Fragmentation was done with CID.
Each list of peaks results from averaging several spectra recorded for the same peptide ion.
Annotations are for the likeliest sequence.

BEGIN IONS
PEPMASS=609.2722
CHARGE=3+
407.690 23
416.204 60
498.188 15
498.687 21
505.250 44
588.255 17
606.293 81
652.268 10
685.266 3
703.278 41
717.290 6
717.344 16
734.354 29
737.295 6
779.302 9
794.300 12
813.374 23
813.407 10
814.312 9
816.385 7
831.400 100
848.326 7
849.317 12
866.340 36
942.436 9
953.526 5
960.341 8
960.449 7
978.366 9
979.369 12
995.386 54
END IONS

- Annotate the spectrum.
  y4	505.250
y5	606.293
y6	734.354
y7	831.400
y7^2	416.204
y8	960.449
b5	588.255
b6	703.278
b7	866.340
b8	995.386
b8^2	498.188
y7-NH3^2	407.690
y8-H2O	942.436
b6-H2O	685.266
b7-H2O	848.326
b7-NH3	849.317
b8-NH3	978.366
b11-H2O^2	652.268

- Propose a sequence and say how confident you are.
  SNKEEDYEPQTGC[+57.0215]LR - confident, 99%

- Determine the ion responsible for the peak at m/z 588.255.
  What appears at m/z 588.255 is b5, namely the first 5 residues (SNKEE), charge 1+.

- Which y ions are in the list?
  y4, y5, y6, y7 and y8.